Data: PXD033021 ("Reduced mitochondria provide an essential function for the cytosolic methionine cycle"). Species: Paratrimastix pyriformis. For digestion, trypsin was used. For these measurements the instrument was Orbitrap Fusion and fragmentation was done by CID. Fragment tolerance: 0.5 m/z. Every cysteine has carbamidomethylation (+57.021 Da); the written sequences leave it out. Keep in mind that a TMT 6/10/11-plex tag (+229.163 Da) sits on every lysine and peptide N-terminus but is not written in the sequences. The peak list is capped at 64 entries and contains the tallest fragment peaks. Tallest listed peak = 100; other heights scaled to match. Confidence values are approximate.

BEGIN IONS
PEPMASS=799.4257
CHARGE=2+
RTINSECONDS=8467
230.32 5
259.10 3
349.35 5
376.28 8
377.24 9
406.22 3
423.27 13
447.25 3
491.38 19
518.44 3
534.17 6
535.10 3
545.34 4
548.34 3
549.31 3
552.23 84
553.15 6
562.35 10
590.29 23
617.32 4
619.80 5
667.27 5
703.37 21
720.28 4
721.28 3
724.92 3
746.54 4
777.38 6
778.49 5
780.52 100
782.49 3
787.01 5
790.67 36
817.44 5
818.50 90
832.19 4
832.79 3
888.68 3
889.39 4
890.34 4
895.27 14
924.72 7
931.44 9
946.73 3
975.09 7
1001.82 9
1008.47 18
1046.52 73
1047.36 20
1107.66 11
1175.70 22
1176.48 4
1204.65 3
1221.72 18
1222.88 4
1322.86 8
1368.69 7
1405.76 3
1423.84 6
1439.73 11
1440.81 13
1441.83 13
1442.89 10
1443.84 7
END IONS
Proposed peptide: FNVIDLDEFTR
Conf.: near certain, 99%
Competing matches: nothing close
Modified residues: only the fixed ones | Calculated monoisotopic mass: 1596.8351 Da | Bond coverage: 10 of 10 | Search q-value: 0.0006 | From protein: Uncharacterized protein (PAPYR_5843, A0ABQ8ULS7) | Precursor neutral mass: 1596.837 Da | Residues the ladder does not order: none
Identified fragments: 259.10 y2-NH3+ | 349.35 a1+ | 377.24 b1+ | 406.22 y3-NH3+ | 423.27 y3+ | 491.38 b2+ | 534.17 y4-H2O+ | 535.10 y4-H2O+ isotope | 552.23 y4+ | 553.15 y4+ isotope | 562.35 a3+ | 590.29 b3+ | 667.27 y5+ | 703.37 b4+ | 780.52 y6+ | 790.67 p-H2O++ | 818.50 b5+ | 895.27 y7+ | 931.44 b6+ | 1008.47 y8+ | 1046.52 b7+ | 1047.36 b7+ isotope | 1107.66 y9+ | 1175.70 b8+ | 1204.65 y10-NH3+ | 1221.72 y10+ | 1222.88 y10+ isotope | 1322.86 b9+ | 1405.76 b10-H2O+ | 1423.84 b10+